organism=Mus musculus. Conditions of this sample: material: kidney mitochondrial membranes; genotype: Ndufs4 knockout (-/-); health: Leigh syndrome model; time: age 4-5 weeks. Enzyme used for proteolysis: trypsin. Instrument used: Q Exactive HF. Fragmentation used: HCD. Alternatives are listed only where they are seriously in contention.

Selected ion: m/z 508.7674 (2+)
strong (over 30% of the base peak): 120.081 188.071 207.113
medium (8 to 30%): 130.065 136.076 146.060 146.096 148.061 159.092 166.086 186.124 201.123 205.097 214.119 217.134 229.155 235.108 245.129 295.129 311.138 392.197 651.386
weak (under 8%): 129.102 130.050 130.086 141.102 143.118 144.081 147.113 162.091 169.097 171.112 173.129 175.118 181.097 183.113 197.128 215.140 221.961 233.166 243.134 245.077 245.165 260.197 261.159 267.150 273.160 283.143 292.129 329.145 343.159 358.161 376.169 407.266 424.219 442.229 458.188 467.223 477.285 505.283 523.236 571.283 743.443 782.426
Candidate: SFMPFFLK
Estimated probability: 0.65
Measured neutral mass: 1015.520 Da
Matched peaks: 120.081: immonium F, 129.102: y1-H2O, 130.086: y1-NH3, 147.113: y1, 207.113: a2, 235.108: b2, 260.197: y2, 376.169: int. FMP, 392.197: int. PFF, 407.266: y3, 505.283: int. PFFL, 523.236: int. FMPF, 651.386: y5, 782.426: y6